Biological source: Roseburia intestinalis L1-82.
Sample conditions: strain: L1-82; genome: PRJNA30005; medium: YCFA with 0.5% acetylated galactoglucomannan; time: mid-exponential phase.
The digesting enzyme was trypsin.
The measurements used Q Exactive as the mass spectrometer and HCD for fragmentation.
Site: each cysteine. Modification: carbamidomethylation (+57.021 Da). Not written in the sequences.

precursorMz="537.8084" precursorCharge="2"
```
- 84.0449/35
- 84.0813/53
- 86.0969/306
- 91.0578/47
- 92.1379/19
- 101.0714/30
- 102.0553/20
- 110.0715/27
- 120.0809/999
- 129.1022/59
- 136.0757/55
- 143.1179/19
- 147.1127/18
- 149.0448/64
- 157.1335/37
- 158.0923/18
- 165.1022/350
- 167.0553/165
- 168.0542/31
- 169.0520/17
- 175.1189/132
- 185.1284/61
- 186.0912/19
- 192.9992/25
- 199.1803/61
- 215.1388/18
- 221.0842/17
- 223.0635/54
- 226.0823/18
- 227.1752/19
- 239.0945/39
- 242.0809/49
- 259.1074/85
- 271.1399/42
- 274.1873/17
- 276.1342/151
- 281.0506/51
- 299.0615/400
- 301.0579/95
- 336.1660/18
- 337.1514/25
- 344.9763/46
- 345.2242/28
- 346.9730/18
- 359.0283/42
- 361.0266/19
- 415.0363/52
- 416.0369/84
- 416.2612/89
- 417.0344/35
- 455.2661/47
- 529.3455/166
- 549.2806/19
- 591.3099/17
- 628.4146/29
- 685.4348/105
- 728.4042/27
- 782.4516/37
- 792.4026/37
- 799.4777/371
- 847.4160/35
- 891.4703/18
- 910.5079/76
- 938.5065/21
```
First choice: FQNGVIAAVR - near certain
Formula: C48H79N15O13
Theoretical neutral mass: 1073.5982 Da
Explained intensity: 54%
Cleavages seen: 8 of 9
Order taken from the database: F1-Q2
Ions assigned: 84.0449 is Q-NH3 immonium | 86.0969 is L/I immonium | 101.0714 is Q immonium | 120.0809 is F immonium | 157.1335 is int(IA-CO) | 158.0923 is y1-NH3 | 175.1189 is y1 | 185.1284 is int(IA) | 259.1074 is b2-NH3 | 271.1399 is int(NGV) | 274.1873 is y2 | 276.1342 is b2 | 345.2242 is y3 | 416.2612 is y4 | 529.3455 is y5 | 628.4146 is y6 | 685.4348 is y7 | 782.4516 is y8-NH3 | 799.4777 is y8 | 910.5079 is y9-NH3